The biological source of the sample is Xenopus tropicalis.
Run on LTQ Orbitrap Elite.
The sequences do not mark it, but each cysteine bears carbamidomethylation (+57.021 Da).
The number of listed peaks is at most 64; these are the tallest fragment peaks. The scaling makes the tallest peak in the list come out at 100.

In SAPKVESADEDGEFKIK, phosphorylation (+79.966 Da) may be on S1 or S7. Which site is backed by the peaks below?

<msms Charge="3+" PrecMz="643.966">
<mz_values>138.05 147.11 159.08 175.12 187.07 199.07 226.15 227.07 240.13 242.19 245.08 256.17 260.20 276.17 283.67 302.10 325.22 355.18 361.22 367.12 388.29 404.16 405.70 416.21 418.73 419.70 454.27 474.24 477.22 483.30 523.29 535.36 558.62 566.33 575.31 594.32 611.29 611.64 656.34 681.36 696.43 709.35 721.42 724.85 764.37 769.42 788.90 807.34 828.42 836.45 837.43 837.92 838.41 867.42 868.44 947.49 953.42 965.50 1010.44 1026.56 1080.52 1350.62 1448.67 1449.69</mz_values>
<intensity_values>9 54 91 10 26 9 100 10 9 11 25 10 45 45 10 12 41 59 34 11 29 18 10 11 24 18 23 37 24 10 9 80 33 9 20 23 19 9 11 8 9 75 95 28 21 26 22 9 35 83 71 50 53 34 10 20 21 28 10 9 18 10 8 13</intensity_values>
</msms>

Agreement with b2 at 159.08 and b5 at 483.30 is found for S7 but not for S1. The site of modification is S7; the peptide is SAPKVES[Phospho]ADEDGEFKIK.

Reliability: 99%
Labelled peaks: 226.15 is internal PK, 721.42 is y6, 159.08 is b2, 836.45 is y7, 535.36 is y4, 147.11 is y1, 260.20 is y2, 276.17 is internal FK, 325.22 is internal PKV, 474.24 is y8-H2O^2, 361.22 is y6^2, 867.42 is b9-H3PO4, 388.29 is y3, 965.50 is y8, 724.85 is y13-H3PO4^2, 187.07 is internal AD, 245.08 is internal DE, 418.73 is y7^2, 594.32 is b6-H2O, 454.27 is internal PKVE, 788.90 is y14-H3PO4^2, 947.49 is y8-H2O, 1080.52 is y9, 302.10 is internal EDG, 242.19 is y2-H2O, 483.30 is b5, 227.07 is internal DE-H2O, 681.36 is b7-H3PO4